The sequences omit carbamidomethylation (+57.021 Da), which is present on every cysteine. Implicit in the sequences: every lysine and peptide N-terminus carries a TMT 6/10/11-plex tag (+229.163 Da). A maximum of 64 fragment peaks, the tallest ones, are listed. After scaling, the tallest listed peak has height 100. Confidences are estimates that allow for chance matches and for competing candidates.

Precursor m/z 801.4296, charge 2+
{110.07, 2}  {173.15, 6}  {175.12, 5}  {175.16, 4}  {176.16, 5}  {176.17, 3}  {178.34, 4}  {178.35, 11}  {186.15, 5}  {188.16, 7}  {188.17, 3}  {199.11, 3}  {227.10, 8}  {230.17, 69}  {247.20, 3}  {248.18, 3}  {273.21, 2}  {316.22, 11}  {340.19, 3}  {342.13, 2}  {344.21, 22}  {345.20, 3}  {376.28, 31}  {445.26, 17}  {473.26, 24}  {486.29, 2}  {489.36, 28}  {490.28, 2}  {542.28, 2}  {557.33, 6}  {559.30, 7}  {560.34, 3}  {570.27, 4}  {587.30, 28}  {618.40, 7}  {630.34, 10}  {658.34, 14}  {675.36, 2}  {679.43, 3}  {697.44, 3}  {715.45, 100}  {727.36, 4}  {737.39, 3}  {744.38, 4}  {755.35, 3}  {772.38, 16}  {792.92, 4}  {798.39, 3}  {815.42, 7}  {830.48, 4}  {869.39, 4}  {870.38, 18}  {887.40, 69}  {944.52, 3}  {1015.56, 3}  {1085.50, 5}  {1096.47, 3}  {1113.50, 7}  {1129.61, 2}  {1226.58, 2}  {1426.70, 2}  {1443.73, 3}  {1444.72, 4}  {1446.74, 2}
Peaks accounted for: 199.11 internal PE-CO; 227.10 internal PE; 230.17 tag ion; 316.22 a1; 340.19 internal PEL; 342.13 internal DPE; 344.21 b1; 376.28 y1; 445.26 a2; 473.26 b2; 489.36 y2; 559.30 a3; 570.27 b3-NH3; 587.30 b3; 618.40 y3; 630.34 a4; 658.34 b4; 697.44 y4-H2O; 715.45 y4; 744.38 a5; 755.35 b5-NH3; 772.38 b5; 792.92 prec-NH3++; 830.48 y5; 869.39 b6-H2O; 870.38 b6-NH3; 887.40 b6; 944.52 y6; 1015.56 y7; 1085.50 a8; 1096.47 b8-NH3; 1113.50 b8; 1129.61 y8; 1226.58 b9
Candidates, best first: {"NENANDPELK": "confident"}
Theoretical neutral mass: 1600.8462 Da
Explained intensity: 83%
Bond coverage: 9 of 9
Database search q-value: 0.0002
Protein match: DnaJ homolog subfamily C member 10 (Dnajc10, Q9DC23)
Position in protein: 376-385
Neutral mass: 1600.845 Da
Residues whose order the peaks leave open: none

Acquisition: Organisms in this study: Homo sapiens and Mus musculus. Experimental condition: material: patient-derived xenograft tumor; clinical group: ER-positive breast cancer; fraction: 05. Peptides were generated by digestion with trypsin. Fragmentation: HCD; instrument: LTQ Orbitrap.